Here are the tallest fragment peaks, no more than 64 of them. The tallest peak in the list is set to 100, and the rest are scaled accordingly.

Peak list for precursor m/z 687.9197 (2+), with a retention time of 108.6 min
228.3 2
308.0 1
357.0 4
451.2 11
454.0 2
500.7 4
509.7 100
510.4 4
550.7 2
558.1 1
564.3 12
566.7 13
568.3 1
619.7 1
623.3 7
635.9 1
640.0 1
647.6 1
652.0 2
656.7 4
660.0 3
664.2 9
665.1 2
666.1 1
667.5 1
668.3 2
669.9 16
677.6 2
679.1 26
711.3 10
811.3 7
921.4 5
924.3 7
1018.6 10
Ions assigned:
357.0 b3
451.2 y1
509.7 y6^2
564.3 y2
566.7 y7^2
623.3 y8^2
664.2 b6
665.1 b6 isotope
679.1 precursor-H2O^2
711.3 y3
811.3 b7
921.4 y5
924.3 b8
1018.6 y6
Possible sequences:
1. [+42.0106]-SLNPPIFLK[+304.2071], probability 99%
PTMs: acetylation on the N-terminus and a TMTpro tag on K9 | Calculated monoisotopic mass: 1373.8243 Da | Intensity explained: 81% | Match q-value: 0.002 | From protein: tRNA-uridine aminocarboxypropyltransferase 1 (DTWD1, Q8N5C7) | Organism: Homo sapiens | Neutral mass: 1373.825 Da

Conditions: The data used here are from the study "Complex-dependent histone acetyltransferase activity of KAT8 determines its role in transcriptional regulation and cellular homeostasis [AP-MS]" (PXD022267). The sample material stems from Homo sapiens. The study examines how the acetyltransferase KAT8 acts within the NSL and MSL complexes in human cells. For this interactome part, FLAG-tagged NSL complex members (KANSL2, KANSL3, KAT8) were immunoprecipitated from THP-1 cells and compared with parental THP-1 cells, four replicates each, multiplexed with TMTpro. Conditions of this sample: strain: THP-1; material: cells, anti-FLAG immunoprecipitate; treatment: anti-FLAG pull-down; mixed bait: parental, FLAG-KANSL2, FLAG-KANSL3, FLAG-KAT8. Digested with trypsin. Precursors were fragmented using CID; instrument: Orbitrap Fusion Lumos. Fragments were measured at unit resolution, so match them within 0.5 m/z.